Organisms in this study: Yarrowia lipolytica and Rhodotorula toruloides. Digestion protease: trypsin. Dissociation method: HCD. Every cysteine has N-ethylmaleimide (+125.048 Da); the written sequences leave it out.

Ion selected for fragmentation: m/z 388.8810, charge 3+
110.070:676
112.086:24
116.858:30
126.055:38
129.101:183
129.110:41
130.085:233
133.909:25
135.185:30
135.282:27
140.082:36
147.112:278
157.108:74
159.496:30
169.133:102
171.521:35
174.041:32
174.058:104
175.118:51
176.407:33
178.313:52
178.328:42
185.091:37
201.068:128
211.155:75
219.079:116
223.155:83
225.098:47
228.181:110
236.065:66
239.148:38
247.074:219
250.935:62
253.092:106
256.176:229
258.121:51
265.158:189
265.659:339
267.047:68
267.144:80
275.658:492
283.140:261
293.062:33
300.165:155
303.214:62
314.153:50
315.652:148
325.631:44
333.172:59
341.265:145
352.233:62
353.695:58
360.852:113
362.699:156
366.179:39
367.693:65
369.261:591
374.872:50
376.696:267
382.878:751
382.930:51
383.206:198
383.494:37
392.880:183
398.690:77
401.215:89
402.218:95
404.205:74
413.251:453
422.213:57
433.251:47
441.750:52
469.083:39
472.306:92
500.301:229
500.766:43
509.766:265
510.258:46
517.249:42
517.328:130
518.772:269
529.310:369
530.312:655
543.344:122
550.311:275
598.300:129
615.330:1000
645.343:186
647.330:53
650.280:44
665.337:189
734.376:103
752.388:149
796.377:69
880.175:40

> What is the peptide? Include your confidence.
RVLMDHIH[+15.9949]K - 90%

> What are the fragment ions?
110.070 -> H immonium, 112.086 -> R-NH3 immonium, 129.101 -> y1-H2O, 130.085 -> y1-NH3, 147.112 -> y1, 219.079 -> int(MD-CO), 225.098 -> int(DH-CO), 228.181 -> a2, 239.148 -> b2-NH3, 247.074 -> int(MD), 253.092 -> int(DH), 256.176 -> b2, 267.144 -> y4-NH3++, 275.658 -> y4++, 283.140 -> y2-NH3, 300.165 -> y2, 333.172 -> y5++, 341.265 -> a3, 352.233 -> b3-NH3, 366.179 -> int(DHI), 367.693 -> b6-H2O++, 369.261 -> b3, 376.696 -> b6++, 382.878 -> precursor-H2O+++, 383.206 -> precursor-NH3+++, 398.690 -> y6++, 404.205 -> int(HIH[+15.9949]), 413.251 -> y3, 472.306 -> a4, 500.301 -> b4, 500.766 -> b8-H2O++, 509.766 -> b8++, 550.311 -> y4, 598.300 -> b5-NH3, 615.330 -> b5, 647.330 -> y5-H2O, 665.337 -> y5, 734.376 -> b6-H2O, 752.388 -> b6, 796.377 -> y6

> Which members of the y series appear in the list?
y1, y2, y3, y4, y5 and y6.

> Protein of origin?
60S ribosomal protein l19 (Rt10032_c01g0106, A0A511K6X1, Rhodotorula toruloides), residues 143 to 151; number of other genes with the same peptide: 2.